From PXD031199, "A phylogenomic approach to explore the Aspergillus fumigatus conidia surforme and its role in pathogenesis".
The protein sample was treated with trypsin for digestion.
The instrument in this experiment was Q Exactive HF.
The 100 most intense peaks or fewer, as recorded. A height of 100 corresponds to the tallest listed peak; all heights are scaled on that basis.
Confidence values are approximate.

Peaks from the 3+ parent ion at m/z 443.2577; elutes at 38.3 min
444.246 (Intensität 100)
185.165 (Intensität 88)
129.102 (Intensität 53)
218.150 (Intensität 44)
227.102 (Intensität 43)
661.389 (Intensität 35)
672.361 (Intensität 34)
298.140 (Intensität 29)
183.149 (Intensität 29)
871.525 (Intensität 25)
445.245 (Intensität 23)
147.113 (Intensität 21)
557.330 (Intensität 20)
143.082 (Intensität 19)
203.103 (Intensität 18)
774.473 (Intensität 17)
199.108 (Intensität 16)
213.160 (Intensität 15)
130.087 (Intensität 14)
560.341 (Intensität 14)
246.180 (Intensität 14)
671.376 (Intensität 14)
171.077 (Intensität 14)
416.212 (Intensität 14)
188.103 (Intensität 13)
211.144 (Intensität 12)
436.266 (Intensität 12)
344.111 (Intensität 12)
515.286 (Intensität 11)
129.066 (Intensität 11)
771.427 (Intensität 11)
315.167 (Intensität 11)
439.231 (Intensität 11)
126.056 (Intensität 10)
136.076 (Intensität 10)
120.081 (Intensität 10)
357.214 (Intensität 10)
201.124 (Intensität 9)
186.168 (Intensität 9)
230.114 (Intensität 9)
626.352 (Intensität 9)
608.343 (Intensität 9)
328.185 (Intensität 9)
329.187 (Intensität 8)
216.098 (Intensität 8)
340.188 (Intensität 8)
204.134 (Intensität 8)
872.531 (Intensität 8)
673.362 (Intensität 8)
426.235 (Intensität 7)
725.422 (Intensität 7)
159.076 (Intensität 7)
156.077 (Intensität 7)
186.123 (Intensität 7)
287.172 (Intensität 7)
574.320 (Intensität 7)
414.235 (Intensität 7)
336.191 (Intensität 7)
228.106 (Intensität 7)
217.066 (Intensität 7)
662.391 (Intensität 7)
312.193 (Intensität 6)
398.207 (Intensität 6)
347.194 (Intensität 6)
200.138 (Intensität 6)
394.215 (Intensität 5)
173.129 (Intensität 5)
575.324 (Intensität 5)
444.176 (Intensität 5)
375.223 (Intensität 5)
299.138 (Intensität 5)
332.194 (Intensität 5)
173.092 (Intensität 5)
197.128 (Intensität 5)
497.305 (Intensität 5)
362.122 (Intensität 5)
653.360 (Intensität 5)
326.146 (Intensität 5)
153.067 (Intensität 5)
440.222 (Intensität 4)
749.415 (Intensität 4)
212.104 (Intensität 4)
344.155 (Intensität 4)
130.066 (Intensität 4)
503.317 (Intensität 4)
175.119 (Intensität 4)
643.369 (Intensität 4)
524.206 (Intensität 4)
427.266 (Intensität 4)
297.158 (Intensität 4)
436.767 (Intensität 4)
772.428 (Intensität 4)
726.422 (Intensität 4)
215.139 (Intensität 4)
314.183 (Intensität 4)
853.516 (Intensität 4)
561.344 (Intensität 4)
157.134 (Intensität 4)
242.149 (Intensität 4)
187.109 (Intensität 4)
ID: NTGALPLTGKEVK (99%)
Modified residues: none
Molecular formula: C58H102N16O19
Theoretical neutral mass: 1326.7507 Da
Error: +0.4 ppm
Bonds covered: 10 of 12
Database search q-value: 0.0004
Source protein: Probable beta-glucosidase A (bglA, Q4WJJ3)
Position in protein: 416-428
Order not shown by the fragments: N1-T2, G3-A4
Identified fragments:
* 147.113 = y1 +K
* 246.180 = y2 +V
* 375.223 = y3 +E
* 503.317 = y4 +K
* 560.341 = y5 +G
* 661.389 = y6 +T
* 774.473 = y7 +L
* 871.525 = y8 +P
* 436.266 = y8^2+
* 216.098 = b2 +NT
* 344.155 = b4 +GA
* 129.102 = y1-H2O
* 130.087 = y1-NH3
* 357.214 = y3-H2O
* 853.516 = y8-H2O
* 427.266 = y8-H2O^2+
* 326.146 = b4-H2O
* 439.231 = b5-H2O
* 188.103 = a2
* 212.104 = TGA-H2O internal
* 230.114 = TGA internal
* 242.149 = GAL internal
* 287.172 = TGK internal
* 297.158 = GKE-H2O internal
* 312.193 = PLT internal
* 315.167 = GKE internal
* 414.235 = GKEV internal
* 416.212 = TGKE internal
* 497.305 = PLTGK internal
* 626.352 = PLTGKE internal
* 436.767 = y8^2+ iso1
* 561.344 = y5 iso1
* 662.391 = y6 iso1
* 872.531 = y8 iso1